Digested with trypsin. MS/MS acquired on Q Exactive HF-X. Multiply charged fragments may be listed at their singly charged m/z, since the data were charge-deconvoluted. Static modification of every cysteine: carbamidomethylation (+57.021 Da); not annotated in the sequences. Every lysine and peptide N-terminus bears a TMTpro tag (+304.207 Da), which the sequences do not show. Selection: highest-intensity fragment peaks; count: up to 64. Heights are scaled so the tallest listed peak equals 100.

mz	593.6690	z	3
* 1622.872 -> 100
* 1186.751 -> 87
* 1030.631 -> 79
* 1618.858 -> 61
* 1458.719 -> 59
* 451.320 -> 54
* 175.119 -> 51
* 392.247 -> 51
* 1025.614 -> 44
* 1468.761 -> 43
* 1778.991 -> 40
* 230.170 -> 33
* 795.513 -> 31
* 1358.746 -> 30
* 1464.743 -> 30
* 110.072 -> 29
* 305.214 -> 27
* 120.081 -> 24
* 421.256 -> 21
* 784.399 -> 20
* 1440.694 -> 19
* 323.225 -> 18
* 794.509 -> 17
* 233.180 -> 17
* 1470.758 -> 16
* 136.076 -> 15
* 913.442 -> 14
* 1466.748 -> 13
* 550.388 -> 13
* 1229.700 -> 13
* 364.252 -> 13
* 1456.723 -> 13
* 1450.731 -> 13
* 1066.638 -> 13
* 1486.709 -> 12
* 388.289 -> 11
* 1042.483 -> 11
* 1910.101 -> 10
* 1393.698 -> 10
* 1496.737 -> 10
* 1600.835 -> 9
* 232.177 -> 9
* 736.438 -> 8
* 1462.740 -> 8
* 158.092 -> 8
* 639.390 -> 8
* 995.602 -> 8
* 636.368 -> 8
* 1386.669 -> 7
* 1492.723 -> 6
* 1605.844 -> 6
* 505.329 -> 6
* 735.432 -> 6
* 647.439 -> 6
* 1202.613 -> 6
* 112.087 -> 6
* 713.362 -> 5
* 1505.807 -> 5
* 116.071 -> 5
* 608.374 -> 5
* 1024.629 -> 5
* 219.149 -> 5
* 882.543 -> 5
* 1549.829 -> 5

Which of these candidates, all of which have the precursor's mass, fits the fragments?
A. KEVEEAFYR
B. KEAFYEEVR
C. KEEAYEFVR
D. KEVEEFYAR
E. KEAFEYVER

C
The number of matched b and y ions is 3 for A, 4 for B, 11 for C, 3 for D and 3 for E.

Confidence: almost certain, 99%
Labelled peaks:
ion	m/z
R-NH3 immonium	112.087
F immonium	120.081
Y immonium	136.076
y1-NH3	158.092
y1	175.119
intact tag	305.214
y3	421.256
y5	713.362
y6	784.399
y7	913.442
b3	995.602
y8	1042.483
b4	1066.638
b5	1229.700
b6	1358.746
b7	1505.807
prec	1778.991